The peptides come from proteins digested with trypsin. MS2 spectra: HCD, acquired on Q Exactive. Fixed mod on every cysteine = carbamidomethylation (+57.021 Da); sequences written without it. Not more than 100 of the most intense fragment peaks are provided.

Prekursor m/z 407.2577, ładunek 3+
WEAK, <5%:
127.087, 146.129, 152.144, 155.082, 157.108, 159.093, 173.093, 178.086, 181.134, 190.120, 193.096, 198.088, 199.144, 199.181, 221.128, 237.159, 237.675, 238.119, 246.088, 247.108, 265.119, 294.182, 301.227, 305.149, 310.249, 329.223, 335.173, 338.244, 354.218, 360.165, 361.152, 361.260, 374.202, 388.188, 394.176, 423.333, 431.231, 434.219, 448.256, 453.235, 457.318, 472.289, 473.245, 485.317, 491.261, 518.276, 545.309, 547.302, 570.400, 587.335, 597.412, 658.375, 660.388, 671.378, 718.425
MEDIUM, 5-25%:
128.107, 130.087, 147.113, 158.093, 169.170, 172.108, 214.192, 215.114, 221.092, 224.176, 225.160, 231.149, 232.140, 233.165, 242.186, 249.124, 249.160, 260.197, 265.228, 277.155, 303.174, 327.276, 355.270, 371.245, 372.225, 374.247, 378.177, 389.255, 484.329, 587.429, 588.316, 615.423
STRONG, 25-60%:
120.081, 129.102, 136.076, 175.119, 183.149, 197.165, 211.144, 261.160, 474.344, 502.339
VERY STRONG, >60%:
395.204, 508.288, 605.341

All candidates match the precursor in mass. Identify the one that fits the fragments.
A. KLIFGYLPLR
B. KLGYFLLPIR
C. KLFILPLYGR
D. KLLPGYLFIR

Result: C, KLFILPLYGR. b and y ion matches: 5 for A, 2 for B, 11 for C and 3 for D.

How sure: 99%
Fragment assignments:
120.081	Imm-F
136.076	Imm-Y
157.108	y1-H2O+
158.093	y1-NH3+
175.119	y1+
183.149	int(LP-CO)
193.096	int(YG-CO)
211.144	int(LP)
214.192	a2+
215.114	y2-NH3+
221.092	int(YG)
224.176	b2-H2O+
225.160	b2-NH3+
232.140	y2+
233.165	int(LF-CO)
242.186	b2+
249.160	int(LY-CO)
261.160	int(LF)
277.155	int(LY)
303.174	y5++
361.260	a3+
371.245	b3-H2O+
372.225	b3-NH3+
374.247	int(LFI)
378.177	y3-NH3+
389.255	b3+
395.204	y3+
431.231	int(PLYG)
474.344	a4+
484.329	b4-H2O+
485.317	b4-NH3+
491.261	y4-NH3+
502.339	b4+
508.288	y4+
587.429	a5+
588.316	y5-NH3+
597.412	b5-H2O+
605.341	y5+
615.423	b5+
718.425	y6+